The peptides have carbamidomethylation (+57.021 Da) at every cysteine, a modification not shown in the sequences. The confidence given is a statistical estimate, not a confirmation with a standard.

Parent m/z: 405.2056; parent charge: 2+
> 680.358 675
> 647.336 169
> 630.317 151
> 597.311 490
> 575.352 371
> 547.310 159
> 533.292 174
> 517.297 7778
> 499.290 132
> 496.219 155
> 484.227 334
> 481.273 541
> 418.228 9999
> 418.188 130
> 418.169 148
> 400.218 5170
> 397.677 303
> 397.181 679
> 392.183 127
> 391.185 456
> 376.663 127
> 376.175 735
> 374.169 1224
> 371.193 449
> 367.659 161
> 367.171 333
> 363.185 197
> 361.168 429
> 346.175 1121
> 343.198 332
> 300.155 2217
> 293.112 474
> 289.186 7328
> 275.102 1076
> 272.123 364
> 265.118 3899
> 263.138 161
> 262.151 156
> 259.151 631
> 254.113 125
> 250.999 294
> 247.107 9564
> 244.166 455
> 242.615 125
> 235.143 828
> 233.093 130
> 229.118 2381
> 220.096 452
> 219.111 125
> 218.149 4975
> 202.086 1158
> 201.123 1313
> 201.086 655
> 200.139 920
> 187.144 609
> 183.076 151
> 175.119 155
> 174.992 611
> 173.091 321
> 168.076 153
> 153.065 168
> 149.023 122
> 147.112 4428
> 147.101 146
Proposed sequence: EYVEAAK
Probability correct: 0.99
Modifications: none
Elemental formula: C36H56N8O13
Precursor error: -0.0 ppm
Share of listed intensity explained: 72%
Backbone bonds with an ion: 6 of 6
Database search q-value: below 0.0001
Neutral mass: 808.397 Da
Ions assigned: {"147.11": "y(1)", "173.09": "internal EA-CO", "183.08": "internal EA-H2O", "200.14": "y(2)-H2O", "201.09": "internal EA", "201.12": "y(2)-NH3", "218.15": "y(2)", "229.12": "internal VE", "235.14": "internal YV-CO", "254.11": "internal EAA-H2O", "259.15": "y(5) 2+", "263.14": "internal YV", "265.12": "a(2)", "272.12": "internal EAA", "275.10": "b(2)-H2O", "289.19": "y(3)", "293.11": "b(2)", "300.16": "internal VEA", "371.19": "internal VEAA", "374.17": "b(3)-H2O", "392.18": "b(3)", "400.22": "y(4)-H2O", "418.23": "y(4)", "499.29": "y(5)-H2O", "517.30": "y(5)", "680.36": "y(6)"}

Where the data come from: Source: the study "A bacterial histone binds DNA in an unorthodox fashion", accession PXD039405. Recorded for this sample: organism: Bdellovibrio bacteriovorus; material: cells; extract: whole cell extract; method: Q Exactive, HCD, 120 min gradient. Protease: trypsin. Spectra were acquired by HCD fragmentation.